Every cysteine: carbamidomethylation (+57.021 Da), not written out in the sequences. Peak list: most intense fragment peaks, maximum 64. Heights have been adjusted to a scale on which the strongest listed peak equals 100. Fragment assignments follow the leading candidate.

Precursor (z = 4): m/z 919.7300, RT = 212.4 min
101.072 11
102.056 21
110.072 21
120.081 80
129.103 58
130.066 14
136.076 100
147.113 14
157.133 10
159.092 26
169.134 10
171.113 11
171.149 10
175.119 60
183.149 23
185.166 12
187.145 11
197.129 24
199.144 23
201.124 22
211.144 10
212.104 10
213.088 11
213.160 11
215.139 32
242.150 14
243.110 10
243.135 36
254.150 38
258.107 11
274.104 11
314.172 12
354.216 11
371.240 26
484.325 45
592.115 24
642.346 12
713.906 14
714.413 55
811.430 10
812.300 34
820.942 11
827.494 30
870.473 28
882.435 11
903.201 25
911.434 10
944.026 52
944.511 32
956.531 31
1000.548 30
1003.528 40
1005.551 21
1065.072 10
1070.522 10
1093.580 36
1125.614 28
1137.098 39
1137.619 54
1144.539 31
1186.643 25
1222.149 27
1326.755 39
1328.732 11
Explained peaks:
101.072,imm(Q)
102.056,imm(E)
120.081,imm(F)
136.076,imm(Y)
169.134,int PV-CO
171.113,int LG
171.149,int VV-CO
175.119,y1
183.149,int LP-CO
187.145,int TI-CO
197.129,int PV
199.144,int VV
201.124,int TV
211.144,int LP
215.139,int TI
242.150,int IQ
243.110,int QN
243.135,int EL
254.150,b3-H2O
258.107,int QE
274.104,int SGE
314.172,int VVD
354.216,y3-NH3
371.240,y3
484.325,y4
642.346,b6
713.906,y12^2
714.413,y6
820.942,y14^2
827.494,y7
870.473,y15^2
944.026,y16^2
956.531,y8
1000.548,y17^2
1065.072,y18^2
1093.580,y19^2
1137.098,y20^2
1186.643,y21^2
1222.149,y22^2
Top hit: GTIQELGQNQYAVSGEIFVVDRNTVEITELPVR via the M+1 peak
Est. probability: 0.50
Alternatives: GTIQELGQN(+0.98)QYAVSGEIFVVDRNTVEITELPVR (0.15); GTIQELGQNQ(+0.98)YAVSGEIFVVDRNTVEITELPVR (0.10); GTIQELGQ(+0.98)NQYAVSGEIFVVDRNTVEITELPVR (0.10)
Species: Homo sapiens

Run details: The sample material stems from Homo sapiens. Conditions of this sample: material: peripheral blood mononuclear cells; treatment: untreated control; extract: nuclear proteins; method: Q Exactive LC-MS/MS. Enzymatic digestion was performed using trypsin. Method used for fragmentation: HCD.